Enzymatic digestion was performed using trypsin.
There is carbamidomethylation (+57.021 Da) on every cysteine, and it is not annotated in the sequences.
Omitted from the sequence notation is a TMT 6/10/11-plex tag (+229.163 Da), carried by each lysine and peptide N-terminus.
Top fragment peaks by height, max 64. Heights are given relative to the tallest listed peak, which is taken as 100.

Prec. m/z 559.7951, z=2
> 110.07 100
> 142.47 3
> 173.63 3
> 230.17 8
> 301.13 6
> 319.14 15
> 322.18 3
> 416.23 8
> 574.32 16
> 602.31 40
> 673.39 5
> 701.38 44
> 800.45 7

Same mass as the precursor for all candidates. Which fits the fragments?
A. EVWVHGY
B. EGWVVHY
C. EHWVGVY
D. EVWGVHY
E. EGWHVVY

Answer: B

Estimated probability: 0.95
Fragment assignments: [(110.07, "imm. H"), (230.17, "tag ion"), (301.13, "y2-H2O"), (319.14, "y2"), (416.23, "b2"), (574.32, "a3"), (602.31, "b3"), (673.39, "a4"), (701.38, "b4"), (800.45, "b5")]